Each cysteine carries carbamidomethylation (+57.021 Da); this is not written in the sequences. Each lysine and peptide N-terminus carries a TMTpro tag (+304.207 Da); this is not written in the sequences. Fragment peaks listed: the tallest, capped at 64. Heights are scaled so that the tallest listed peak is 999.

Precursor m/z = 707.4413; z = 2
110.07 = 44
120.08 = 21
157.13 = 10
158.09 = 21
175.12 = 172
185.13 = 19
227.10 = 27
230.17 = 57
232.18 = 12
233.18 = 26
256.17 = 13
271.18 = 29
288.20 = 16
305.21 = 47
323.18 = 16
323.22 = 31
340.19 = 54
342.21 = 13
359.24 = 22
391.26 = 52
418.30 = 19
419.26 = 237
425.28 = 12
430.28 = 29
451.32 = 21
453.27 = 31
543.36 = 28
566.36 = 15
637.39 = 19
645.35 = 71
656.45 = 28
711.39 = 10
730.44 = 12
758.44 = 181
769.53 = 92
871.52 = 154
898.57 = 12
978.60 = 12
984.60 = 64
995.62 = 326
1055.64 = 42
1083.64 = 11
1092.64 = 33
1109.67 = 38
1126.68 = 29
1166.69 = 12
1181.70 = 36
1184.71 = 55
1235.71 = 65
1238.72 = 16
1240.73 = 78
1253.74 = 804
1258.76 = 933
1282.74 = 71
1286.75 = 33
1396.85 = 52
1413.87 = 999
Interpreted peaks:
175.12: y1 +R
288.20: y2 +I
359.24: y3 +A
430.28: y4 +A
543.36: y5 +L
656.45: y6 +I
769.53: y7 +L
898.57: y8 +E
995.62: y9 +P
419.26: b1 +N
645.35: b3 +PE
758.44: b4 +L
871.52: b5 +I
984.60: b6 +L
1055.64: b7 +A
1126.68: b8 +A
158.09: y1-NH3
271.18: y2-NH3
342.21: y3-NH3
978.60: y9-NH3
391.26: a1
730.44: a4
1413.87: precursor
256.17: internal LAA
340.19: internal PEL
453.27: internal PELI
566.36: internal PELIL
637.39: internal PELILA
305.21: tag ion
Top candidate: NPELILAAIR
ID confidence: secure, 99%
Next best: nothing close
Mods: only the fixed ones
Formula: C58[13C]7H113N15[15N]2O17
Explained intensity: 52%
Bonds covered: 9 of 9
Source protein: Protein unc-45 homolog B (UNC45B, A0A9F2WF69)
Organism: Python bivittatus
Neutral mass: 1412.868 Da

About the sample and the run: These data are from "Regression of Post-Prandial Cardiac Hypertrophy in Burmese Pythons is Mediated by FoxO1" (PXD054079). Sample species: Python bivittatus. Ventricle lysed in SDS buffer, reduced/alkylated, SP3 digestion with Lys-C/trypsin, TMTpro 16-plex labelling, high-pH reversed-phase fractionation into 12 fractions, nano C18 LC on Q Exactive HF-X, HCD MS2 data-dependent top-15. Conditions of this sample: material: heart ventricle tissue; mixed: pooled feeding timepoints (TMT multiplex). The enzyme used for digestion was trypsin. For these measurements the instrument was Q Exactive HF-X. Where isotope peaks gave a fragment's charge, it was converted to its singly charged m/z.